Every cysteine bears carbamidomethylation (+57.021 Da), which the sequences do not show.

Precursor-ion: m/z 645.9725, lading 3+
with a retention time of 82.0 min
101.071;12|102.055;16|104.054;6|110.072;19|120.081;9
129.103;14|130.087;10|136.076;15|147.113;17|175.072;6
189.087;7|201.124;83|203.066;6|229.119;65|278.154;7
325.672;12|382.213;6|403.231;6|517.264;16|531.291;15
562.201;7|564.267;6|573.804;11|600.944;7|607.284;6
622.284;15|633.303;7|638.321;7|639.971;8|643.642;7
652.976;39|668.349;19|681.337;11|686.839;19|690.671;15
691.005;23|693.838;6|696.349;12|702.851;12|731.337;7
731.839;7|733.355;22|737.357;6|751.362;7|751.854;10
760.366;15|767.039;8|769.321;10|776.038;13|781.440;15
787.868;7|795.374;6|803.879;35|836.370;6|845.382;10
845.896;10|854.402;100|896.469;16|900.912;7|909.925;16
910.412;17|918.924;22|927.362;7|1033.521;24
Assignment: VETSDEEIHDLHQRID, confident
Molecular formula: C80H126N24O32
Error: -0.7 ppm
Explained intensity: 63%
Bond coverage: 13 of 15
From protein: Epoxide hydrolase 1 (EPHX1, P07099)
Protein's organism: Homo sapiens
Residues whose order the peaks leave open: R14-D16
Identified fragments:
m/z 101.07: Q immonium
m/z 102.06: E immonium
m/z 110.07: H immonium
m/z 175.07: int. SD-CO
m/z 189.09: int. TS
m/z 201.12: a2+
m/z 203.07: int. SD
m/z 229.12: b2+
m/z 325.67: y5-H2O++
m/z 382.21: y6-H2O++
m/z 403.23: y3+
m/z 517.26: y8++
m/z 531.29: y4+
m/z 573.80: y9++
m/z 638.32: y10++
m/z 639.97: parent-H2O+++
m/z 668.35: y5+
m/z 693.84: y11-H2O++
m/z 702.85: y11++
m/z 751.36: y12-H2O++
m/z 751.85: y12-NH3++
m/z 760.37: y12++
m/z 781.44: y6+
m/z 803.88: y13++
m/z 845.90: y14-NH3++
m/z 854.40: y14++
m/z 896.47: y7+
m/z 909.93: y15-H2O++
m/z 910.41: y15-NH3++
m/z 918.92: y15++
m/z 1033.52: y8+

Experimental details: In terms of species, the sample is from Homo sapiens. Experimental condition: method: Q Exactive, LC-MS/MS. Spectra were acquired by HCD fragmentation.